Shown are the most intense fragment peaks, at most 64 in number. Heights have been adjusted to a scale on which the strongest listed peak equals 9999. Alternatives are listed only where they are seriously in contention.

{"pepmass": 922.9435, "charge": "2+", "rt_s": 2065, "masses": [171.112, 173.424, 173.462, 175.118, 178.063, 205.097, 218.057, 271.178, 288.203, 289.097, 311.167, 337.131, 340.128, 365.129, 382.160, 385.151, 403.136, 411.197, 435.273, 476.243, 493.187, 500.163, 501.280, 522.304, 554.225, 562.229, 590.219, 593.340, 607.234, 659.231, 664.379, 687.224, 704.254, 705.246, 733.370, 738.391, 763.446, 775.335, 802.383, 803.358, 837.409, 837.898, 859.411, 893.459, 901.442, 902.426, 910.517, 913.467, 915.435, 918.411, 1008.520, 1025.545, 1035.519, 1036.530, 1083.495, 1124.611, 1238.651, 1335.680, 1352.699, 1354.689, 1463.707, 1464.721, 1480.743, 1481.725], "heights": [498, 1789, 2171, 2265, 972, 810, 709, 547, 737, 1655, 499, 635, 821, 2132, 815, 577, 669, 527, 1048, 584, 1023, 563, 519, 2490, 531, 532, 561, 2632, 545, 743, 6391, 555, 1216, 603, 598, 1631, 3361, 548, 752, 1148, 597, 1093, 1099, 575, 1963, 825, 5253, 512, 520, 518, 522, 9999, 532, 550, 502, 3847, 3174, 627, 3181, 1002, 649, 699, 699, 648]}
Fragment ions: 175.118 y_1 +R; 288.203 y_2 +I; 435.273 y_3 +F; 522.304 y_4 +S; 593.340 y_5 +A; 664.379 y_6 +A; 763.446 y_7 +V; 910.517 y_8 +F; 1025.545 y_9 +D; 1124.611 y_10 +V; 1238.651 y_11 +N; 1352.699 y_12 +N; 1480.743 y_13 +Q; 205.097 b_2 +FG; 365.129 b_3 +C[Carbamidomethyl]; 493.187 b_4 +Q; 607.234 b_5 +N; 271.178 y_2-NH3; 1008.520 y_9-NH3; 1335.680 y_12-NH3; 704.254 b_6-NH3; 337.131 a_3; 171.112 internal VA; 289.097 internal C[Carbamidomethyl]Q
Leading candidate: FGC[Carbamidomethyl]QNNVDFVAASFIR (99%)
Modified residues: carbamidomethylation on C3; Precursor mass error: +2.7 ppm; Matched intensity: 64%; Bonds covered: 14 of 15; Organism: Fusobacterium nucleatum; Order not fixed by the main ion series: F1-G2

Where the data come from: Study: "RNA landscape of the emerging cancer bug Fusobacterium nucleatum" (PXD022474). organism=Fusobacterium nucleatum subsp. nucleatum ATCC 23726. Sample details: strain: ATCC 23726. Peptides were generated by digestion with trypsin. Acquired on Orbitrap Fusion with HCD.